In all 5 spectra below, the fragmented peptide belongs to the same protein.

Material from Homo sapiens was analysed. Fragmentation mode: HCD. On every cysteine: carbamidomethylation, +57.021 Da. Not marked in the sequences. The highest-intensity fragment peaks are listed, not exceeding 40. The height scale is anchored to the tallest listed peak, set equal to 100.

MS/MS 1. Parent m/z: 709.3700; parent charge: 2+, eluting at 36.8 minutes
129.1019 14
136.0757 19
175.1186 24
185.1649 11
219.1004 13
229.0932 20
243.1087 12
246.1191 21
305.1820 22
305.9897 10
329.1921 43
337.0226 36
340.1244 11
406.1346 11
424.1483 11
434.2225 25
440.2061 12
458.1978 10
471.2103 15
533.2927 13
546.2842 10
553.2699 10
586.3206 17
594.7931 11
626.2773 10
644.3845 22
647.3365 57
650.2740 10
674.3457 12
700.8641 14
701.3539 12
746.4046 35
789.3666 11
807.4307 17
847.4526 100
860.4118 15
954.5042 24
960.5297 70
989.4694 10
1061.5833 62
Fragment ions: 305.1820 is y_3 +GTK, 434.2225 is y_4 +E, 533.2927 is y_5 +V, 647.3365 is y_6 +N, 746.4046 is y_7 +V, 847.4526 is y_8 +T, 960.5297 is y_9 +L, 1061.5833 is y_10 +T, 229.0932 is b_3 +GGN, 458.1978 is b_5 +QT, 129.1019 is y_1-H2O, 586.3206 is y_11-H2O^2, 340.1244 is b_4-NH3, 553.2699 is b_6-H2O, 243.1087 is internal-NQ
ID: GGNQTLTVNVEGTK
Conf.: 99%

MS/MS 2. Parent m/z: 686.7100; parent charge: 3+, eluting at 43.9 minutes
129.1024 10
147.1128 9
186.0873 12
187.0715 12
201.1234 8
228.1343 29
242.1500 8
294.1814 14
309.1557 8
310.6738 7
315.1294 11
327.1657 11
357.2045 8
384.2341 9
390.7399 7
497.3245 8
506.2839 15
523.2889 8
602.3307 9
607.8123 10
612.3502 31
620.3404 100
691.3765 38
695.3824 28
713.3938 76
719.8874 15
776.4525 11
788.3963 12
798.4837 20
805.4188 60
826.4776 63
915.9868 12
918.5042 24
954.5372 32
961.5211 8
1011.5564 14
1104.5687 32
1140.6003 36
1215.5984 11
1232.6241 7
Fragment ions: 147.1128 is y_1 +K, 294.1814 is y_2 +F, 523.2889 is y_4 +TQ, 620.3404 is y_5 +P, 310.6738 is y_5^2, 691.3765 is y_6 +A, 805.4188 is y_7 +N, 918.5042 is y_8 +L, 1104.5687 is y_10 +GE, 1232.6241 is y_11 +Q, 384.2341 is b_3 +RVQ, 497.3245 is b_4 +L, 612.3502 is b_5 +D, 713.3938 is b_6 +T, 357.2045 is b_6^2, 826.4776 is b_7 +I, 954.5372 is b_8 +Q, 1011.5564 is b_9 +G, 506.2839 is b_9^2, 1140.6003 is b_10 +E, 719.8874 is b_13^2 +LNA, 129.1024 is y_1-H2O, 602.3307 is y_5-H2O, 788.3963 is y_7-NH3, 1215.5984 is y_11-NH3, 607.8123 is y_11-H2O^2, 695.3824 is b_6-H2O, 798.4837 is a_7, 186.0873 is internal-QG, 187.0715 is internal-GE, 228.1343 is internal-VQ, 242.1500 is internal-QL, 309.1557 is internal-PTQ-H2O, 315.1294 is internal-QGE, 327.1657 is internal-PTQ
ID: RVQLDTIQGELNAPTQFK
Conf.: 90%

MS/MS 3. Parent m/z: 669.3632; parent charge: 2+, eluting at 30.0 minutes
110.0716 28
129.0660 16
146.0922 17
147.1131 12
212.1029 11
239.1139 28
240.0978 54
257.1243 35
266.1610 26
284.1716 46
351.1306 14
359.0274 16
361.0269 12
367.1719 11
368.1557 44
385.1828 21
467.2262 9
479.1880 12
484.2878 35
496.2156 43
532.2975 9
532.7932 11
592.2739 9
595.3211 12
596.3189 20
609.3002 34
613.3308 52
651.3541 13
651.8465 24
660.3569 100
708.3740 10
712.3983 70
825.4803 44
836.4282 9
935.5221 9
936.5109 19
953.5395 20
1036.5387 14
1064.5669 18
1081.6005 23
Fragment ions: 147.1131 is y_1 +K, 284.1716 is y_2 +H, 484.2878 is y_4 +SL, 613.3308 is y_5 +E, 712.3983 is y_6 +V, 825.4803 is y_7 +L, 953.5395 is y_8 +Q, 1081.6005 is y_9 +Q, 257.1243 is b_2 +QQ, 385.1828 is b_3 +Q, 266.1610 is y_2-H2O, 595.3211 is y_5-H2O, 935.5221 is y_8-H2O, 936.5109 is y_8-NH3, 1064.5669 is y_9-NH3, 532.2975 is y_9-H2O^2, 532.7932 is y_9-NH3^2, 239.1139 is b_2-H2O, 240.0978 is b_2-NH3, 367.1719 is b_3-H2O, 368.1557 is b_3-NH3, 496.2156 is b_4-NH3, 609.3002 is b_5-NH3, 708.3740 is b_6-NH3, 836.4282 is b_7-H2O, 1036.5387 is b_9-H2O, 660.3569 is parent-H2O^2, 467.2262 is internal-ESLH, 110.0716 is imm. H
ID: QQQQLVESLHK
Conf.: 99%

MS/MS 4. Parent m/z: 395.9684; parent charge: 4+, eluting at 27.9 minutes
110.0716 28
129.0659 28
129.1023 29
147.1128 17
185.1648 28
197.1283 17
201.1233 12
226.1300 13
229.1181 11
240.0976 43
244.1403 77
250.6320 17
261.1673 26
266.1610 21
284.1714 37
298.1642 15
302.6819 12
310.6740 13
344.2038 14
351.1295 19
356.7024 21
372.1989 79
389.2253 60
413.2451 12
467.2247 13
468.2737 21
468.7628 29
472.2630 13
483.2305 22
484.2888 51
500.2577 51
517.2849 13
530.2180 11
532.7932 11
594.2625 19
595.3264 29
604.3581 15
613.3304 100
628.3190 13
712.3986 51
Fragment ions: 147.1128 is y_1 +K, 284.1714 is y_2 +H, 484.2888 is y_4 +SL, 613.3304 is y_5 +E, 712.3986 is y_6 +V, 356.7024 is y_6^2, 413.2451 is y_7^2 +L, 244.1403 is b_2 +RS, 372.1989 is b_3 +Q, 500.2577 is b_4 +Q, 250.6320 is b_4^2, 628.3190 is b_5 +Q, 129.1023 is y_1-H2O, 266.1610 is y_2-H2O, 298.1642 is y_5-H2O^2, 468.2737 is y_8-H2O^2, 468.7628 is y_8-NH3^2, 532.7932 is y_9-NH3^2, 226.1300 is b_2-H2O, 483.2305 is b_4-NH3, 344.2038 is a_3, 472.2630 is a_4, 201.1233 is internal-SL, 229.1181 is internal-VE, 467.2247 is internal-ESLH, 110.0716 is imm. H
ID: RSQQQQLVESLHK
Conf.: 99%

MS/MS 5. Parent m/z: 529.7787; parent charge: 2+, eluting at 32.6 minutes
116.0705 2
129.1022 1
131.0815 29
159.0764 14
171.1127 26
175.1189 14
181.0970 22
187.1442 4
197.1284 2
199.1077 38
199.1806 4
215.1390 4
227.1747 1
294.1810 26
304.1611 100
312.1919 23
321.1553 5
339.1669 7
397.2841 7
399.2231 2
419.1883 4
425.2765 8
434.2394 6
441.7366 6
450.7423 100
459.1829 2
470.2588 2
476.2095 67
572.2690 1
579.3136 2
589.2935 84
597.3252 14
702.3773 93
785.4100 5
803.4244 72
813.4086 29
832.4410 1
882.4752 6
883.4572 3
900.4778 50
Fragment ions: 175.1189 is y_1 +R, 304.1611 is y_2 +E, 419.1883 is y_3 +D, 476.2095 is y_4 +G, 589.2935 is y_5 +L, 702.3773 is y_6 +L, 803.4244 is y_7 +T, 900.4778 is y_8 +P, 450.7423 is y_8^2, 159.0764 is b_2 +SA, 470.2588 is b_5 +PTL, 459.1829 is y_4-NH3, 572.2690 is y_5-NH3, 785.4100 is y_7-H2O, 882.4752 is y_8-H2O, 883.4572 is y_8-NH3, 441.7366 is y_8-H2O^2, 339.1669 is b_4-H2O, 131.0815 is a_2, 171.1127 is internal-LG, 181.0970 is internal-PT-H2O, 187.1442 is internal-TL-CO, 197.1284 is internal-TL-H2O, 199.1077 is internal-PT, 199.1806 is internal-LL-CO, 215.1390 is internal-TL, 227.1747 is internal-LL, 294.1810 is internal-PTL-H2O, 312.1919 is internal-PTL, 399.2231 is internal-LLGD, 425.2765 is internal-PTLL, 597.3252 is internal-PTLLGD
ID: SAPTLLGDER
Conf.: 99%

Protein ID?
Nucleoporin p54 (NUP54, Q7Z3B4).

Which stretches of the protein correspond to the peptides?
SAPTLLGDER (125-134), RSQQQQLVESLHK (203-215), QQQQLVESLHK (205-215), GGNQTLTVNVEGTK (218-231), RVQLDTIQGELNAPTQFK (411-428).

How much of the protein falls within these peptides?
Sequence coverage: 55/507 residues, 11%.